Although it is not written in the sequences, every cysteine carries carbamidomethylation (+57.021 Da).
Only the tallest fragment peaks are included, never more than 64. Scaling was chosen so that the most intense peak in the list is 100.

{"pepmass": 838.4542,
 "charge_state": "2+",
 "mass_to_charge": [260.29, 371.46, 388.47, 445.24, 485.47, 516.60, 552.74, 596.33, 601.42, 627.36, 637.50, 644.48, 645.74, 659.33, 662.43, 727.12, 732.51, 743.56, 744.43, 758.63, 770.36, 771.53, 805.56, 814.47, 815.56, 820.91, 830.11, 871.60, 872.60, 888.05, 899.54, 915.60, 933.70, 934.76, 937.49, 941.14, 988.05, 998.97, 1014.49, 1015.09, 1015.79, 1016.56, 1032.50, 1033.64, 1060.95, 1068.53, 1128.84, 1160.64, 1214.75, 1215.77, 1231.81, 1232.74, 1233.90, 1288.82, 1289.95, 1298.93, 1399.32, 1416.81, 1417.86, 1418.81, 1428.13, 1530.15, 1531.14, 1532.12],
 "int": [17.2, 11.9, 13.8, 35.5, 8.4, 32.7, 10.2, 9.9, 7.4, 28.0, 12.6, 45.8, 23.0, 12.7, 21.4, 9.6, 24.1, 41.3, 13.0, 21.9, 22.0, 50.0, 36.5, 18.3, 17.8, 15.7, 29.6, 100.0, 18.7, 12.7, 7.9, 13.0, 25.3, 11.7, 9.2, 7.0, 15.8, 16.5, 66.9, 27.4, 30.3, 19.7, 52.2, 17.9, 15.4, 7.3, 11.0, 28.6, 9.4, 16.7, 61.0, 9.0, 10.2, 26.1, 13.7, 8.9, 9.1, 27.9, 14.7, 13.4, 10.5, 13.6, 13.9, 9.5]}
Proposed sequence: GIYQSLE(me)GAVQAGQLK, probability 0.90
Mods: methylation on E7; Elemental formula: C74H122N20O24; Monoisotopic mass: 1674.8941 Da; Precursor error: -0.1 ppm; Share of listed intensity explained: 58%; Cleavages seen: 10 of 15; From protein: Plectin (PLEC, Q15149); Organism: Homo sapiens; Neutral mass: 1674.894 Da; Residues the ladder does not order: G1-Q4, S5-L6, L15-K16
Identified fragments: 260.29 is y2, 388.47 is y3, 445.24 is y4, 516.60 is y5, 644.48 is y6, 743.56 is y7, 814.47 is y8, 871.60 is y9, 1014.49 is y10, 1214.75 is y12, 662.43 is b6, 805.56 is b7, 933.70 is b9, 1032.50 is b10, 1160.64 is b11, 1231.81 is b12, 1288.82 is b13, 1416.81 is b14, 627.36 is y6-NH3, 915.60 is b9-H2O, 744.43 is y7 13C, 872.60 is y9 13C, 934.76 is b9 13C, 1033.64 is b10 13C, 1232.74 is b12 13C, 1289.95 is b13 13C, 1417.86 is b14 13C

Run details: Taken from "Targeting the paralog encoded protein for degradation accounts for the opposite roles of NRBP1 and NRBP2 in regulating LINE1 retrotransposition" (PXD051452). The sample derives from Homo sapiens. Conditions of this sample: strain: MCF-7; material: cells; extract: immunoprecipitate, in-gel trypsin digest. The peptides result from digestion with trypsin. Expect fragment mass errors of up to 0.5 m/z.